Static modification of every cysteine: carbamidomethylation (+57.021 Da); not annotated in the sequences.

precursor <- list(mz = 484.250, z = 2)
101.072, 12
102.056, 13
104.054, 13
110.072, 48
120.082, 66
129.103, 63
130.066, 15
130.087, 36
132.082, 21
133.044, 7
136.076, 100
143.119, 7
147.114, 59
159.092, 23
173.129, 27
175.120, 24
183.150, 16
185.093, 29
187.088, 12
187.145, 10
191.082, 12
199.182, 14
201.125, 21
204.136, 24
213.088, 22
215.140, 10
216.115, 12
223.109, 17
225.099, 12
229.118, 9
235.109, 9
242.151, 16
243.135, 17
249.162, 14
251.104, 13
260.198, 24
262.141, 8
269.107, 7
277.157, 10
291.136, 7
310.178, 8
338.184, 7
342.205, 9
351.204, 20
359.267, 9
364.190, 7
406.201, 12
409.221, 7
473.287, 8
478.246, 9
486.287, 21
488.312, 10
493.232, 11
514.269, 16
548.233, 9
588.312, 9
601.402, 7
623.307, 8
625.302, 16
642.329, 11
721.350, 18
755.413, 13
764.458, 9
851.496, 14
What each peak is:
| m/z | ion |
|---|---|
| 147.11 | y1 |
| 204.14 | y2 |
| 351.20 | y3 |
| 514.27 | y4 |
| 642.33 | y5 |
| 755.41 | y6 |
| 213.09 | b2 |
| 129.10 | y1-H2O |
| 130.09 | y1-NH3 |
| 625.30 | y5-NH3 |
| 185.09 | a2 |
| 101.07 | imm(Q) |
| 120.08 | imm(F) |
| 136.08 | imm(Y) |
Candidate: DPLQYFGK
P(correct): 99%
Molecular formula: C46H66N10O13 | Explained intensity: 43% | Cleavages seen: 6 of 7 | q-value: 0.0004 | Species: Candida albicans | Neutral mass: 966.485 Da
Looks chimeric with: LSYIEVLK/2 at m/z 482.79, with b2 201.13, y2 260.20, y3 359.27, b3 364.19, y4 488.31, y6 764.46, y7 851.50

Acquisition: This sample is of Candida albicans origin. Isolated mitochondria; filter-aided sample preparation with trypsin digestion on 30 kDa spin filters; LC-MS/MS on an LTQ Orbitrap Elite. Enzyme used for proteolysis: trypsin. Instrument used: LTQ Orbitrap Elite. Fragmentation used: HCD.